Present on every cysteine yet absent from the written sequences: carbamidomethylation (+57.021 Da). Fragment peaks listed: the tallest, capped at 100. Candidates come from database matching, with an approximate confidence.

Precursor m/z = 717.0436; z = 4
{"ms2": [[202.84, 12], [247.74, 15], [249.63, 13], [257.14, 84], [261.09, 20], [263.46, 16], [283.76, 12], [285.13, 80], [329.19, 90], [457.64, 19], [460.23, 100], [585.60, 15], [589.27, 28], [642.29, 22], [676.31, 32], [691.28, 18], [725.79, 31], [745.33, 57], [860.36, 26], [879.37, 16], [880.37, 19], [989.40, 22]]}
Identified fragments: nothing assigned
Candidate: unknown
Measured neutral mass: 2864.145 Da

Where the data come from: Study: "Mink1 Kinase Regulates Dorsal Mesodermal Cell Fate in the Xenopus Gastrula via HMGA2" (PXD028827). The sample was prepared from Xenopus tropicalis. Sample details: material: whole embryo lysate, soluble fraction; genotype: mink1 crispant; treatment: Cas9 with mink1 sgRNA injection; time: stage 12. Data were collected on LTQ Orbitrap Elite.